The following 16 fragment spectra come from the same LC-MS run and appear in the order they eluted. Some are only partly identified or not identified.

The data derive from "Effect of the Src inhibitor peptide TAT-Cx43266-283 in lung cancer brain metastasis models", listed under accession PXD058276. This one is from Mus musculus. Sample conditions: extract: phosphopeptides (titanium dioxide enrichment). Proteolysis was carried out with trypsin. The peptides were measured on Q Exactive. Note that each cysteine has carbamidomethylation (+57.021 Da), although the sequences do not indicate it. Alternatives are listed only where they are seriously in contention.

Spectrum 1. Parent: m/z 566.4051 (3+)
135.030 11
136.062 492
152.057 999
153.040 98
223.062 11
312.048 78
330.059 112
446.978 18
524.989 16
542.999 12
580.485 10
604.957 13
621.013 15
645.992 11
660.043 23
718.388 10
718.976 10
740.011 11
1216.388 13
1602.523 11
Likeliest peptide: none found

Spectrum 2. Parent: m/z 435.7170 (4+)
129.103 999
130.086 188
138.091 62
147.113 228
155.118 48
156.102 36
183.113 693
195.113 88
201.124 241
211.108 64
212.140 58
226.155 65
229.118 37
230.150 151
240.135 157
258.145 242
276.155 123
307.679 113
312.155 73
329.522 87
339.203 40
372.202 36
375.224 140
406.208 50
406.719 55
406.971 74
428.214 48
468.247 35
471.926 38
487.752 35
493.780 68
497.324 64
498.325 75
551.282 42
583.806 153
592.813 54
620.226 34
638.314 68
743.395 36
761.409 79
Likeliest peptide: unidentified

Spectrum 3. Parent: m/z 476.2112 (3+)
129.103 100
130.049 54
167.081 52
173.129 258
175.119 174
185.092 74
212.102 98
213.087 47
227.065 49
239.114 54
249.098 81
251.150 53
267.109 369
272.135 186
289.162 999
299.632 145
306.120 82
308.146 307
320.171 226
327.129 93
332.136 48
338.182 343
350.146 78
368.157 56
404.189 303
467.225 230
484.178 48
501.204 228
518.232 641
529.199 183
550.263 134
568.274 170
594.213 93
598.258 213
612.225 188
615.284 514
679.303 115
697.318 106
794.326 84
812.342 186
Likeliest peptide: not identified

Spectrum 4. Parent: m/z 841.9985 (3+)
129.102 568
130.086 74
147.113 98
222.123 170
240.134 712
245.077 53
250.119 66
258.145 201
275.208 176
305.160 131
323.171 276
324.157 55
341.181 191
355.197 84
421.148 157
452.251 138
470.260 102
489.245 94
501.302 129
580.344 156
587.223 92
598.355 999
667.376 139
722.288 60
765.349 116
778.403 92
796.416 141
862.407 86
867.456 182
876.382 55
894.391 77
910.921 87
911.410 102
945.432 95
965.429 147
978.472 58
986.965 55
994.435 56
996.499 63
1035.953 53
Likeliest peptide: IYCCGAGVAADT[Phospho]EMTTRMAAS[Phospho]K
Confidence in the match: 20%
Not ruled out: IY[Phospho]CCGAGVAADTEMTTRMAAS[Phospho]K, 15%
Annotated peaks, taking the likeliest candidate:
m/z 129.102: y1-18
m/z 130.086: y1-17
m/z 147.113: y1
m/z 489.245: y5-98
m/z 587.223: y5
m/z 945.432: y8
m/z 978.472: y9-98

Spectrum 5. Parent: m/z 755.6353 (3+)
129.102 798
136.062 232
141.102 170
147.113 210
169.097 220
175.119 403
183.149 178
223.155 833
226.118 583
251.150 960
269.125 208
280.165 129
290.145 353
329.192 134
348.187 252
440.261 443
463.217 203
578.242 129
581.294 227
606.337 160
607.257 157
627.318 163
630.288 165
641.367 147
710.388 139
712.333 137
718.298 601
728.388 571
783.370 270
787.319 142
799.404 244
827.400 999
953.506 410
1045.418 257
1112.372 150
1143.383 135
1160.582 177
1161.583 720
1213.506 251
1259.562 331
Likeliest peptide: not identified

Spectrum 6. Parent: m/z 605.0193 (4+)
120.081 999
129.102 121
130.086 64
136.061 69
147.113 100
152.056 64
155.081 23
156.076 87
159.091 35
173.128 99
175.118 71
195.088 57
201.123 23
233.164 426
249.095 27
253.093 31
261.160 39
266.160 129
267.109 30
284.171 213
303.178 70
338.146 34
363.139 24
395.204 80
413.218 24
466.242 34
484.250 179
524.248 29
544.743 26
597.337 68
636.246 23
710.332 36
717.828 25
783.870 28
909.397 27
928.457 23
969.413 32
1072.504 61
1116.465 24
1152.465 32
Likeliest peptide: no confident match

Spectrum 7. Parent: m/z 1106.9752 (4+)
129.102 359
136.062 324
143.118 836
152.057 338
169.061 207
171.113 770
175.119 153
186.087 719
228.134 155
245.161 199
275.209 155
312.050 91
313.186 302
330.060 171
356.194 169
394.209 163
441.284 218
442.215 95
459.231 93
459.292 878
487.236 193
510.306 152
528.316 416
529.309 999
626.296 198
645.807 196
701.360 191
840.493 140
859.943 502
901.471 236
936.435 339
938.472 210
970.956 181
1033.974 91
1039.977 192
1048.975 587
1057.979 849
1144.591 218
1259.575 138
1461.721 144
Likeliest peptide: not identified

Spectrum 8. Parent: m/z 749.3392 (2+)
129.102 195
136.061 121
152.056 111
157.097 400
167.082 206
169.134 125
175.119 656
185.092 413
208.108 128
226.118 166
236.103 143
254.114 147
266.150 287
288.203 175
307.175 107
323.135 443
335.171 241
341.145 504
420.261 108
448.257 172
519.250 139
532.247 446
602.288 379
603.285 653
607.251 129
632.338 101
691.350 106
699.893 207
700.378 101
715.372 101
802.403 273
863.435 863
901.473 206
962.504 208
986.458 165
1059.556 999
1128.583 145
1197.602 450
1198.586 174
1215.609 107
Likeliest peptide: no peptide assigned

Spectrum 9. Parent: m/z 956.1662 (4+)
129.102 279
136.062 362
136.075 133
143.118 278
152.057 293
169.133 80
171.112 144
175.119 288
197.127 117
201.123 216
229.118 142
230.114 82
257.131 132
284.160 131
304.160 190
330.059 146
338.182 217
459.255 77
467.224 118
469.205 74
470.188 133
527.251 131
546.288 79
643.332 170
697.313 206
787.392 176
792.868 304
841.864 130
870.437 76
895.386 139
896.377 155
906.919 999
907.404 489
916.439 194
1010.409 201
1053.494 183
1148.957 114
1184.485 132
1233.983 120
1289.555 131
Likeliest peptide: unknown

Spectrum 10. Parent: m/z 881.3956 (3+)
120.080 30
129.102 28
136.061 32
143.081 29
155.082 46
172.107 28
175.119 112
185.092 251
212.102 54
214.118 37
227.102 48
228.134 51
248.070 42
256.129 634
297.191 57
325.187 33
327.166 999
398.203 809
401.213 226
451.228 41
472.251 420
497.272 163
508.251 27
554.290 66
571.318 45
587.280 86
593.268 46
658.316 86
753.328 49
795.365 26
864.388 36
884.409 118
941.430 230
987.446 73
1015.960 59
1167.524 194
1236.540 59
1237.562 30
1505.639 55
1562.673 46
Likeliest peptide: LGPGFEPNGS[Phospho]FPAGSEVKVS[Phospho]VHNR
Confidence in the match: 15%
Not ruled out: LGPGFEPNGSFPAGS[Phospho]EVKVS[Phospho]VHNR, 10%
Annotated peaks, taking the likeliest candidate:
m/z 120.080: imm. F
m/z 175.119: y1
m/z 297.191: a4
m/z 325.187: b4
m/z 451.228: y7-18(2+)
m/z 472.251: b5
m/z 795.365: b8-17
m/z 1236.540: y22(2+)

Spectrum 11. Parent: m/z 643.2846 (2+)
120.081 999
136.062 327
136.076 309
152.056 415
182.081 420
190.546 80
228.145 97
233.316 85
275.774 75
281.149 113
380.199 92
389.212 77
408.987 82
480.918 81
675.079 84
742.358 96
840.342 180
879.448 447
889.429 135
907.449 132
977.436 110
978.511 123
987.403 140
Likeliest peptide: no reliable match

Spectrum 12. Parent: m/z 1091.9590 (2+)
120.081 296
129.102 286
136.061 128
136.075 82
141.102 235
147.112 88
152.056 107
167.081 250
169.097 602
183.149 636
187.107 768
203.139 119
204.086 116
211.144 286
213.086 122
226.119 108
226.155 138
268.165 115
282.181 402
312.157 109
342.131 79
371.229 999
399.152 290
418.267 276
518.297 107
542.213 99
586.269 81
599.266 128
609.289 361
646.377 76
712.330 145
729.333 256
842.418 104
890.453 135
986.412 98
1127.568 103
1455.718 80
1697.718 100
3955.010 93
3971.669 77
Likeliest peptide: unidentified

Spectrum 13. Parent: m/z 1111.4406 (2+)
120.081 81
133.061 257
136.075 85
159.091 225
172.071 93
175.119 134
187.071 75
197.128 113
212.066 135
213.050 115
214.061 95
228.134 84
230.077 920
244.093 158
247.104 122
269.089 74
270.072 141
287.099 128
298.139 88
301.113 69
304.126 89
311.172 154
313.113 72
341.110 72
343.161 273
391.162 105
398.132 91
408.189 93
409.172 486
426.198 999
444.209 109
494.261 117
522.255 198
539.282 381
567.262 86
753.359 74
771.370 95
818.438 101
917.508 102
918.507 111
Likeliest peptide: none found

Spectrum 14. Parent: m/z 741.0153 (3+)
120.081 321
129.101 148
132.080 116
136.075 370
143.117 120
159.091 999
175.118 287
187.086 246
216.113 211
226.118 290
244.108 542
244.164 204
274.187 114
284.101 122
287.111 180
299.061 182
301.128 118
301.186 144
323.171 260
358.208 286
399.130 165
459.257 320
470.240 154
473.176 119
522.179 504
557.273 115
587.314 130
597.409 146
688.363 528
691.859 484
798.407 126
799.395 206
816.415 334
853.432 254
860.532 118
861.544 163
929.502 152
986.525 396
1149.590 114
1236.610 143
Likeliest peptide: no peptide assigned

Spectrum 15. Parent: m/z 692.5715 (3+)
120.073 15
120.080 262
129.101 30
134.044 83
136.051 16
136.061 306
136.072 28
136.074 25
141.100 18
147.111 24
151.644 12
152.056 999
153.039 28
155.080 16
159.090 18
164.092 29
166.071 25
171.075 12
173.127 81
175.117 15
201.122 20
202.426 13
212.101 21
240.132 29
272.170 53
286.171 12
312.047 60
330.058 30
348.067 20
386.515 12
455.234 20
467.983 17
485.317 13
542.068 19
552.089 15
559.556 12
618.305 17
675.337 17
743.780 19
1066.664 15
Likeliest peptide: no peptide assigned

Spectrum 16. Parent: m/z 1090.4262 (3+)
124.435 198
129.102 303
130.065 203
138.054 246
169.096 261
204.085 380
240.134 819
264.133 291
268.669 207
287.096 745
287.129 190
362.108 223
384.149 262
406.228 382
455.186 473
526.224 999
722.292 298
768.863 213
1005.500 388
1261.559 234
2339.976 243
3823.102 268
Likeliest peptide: unassigned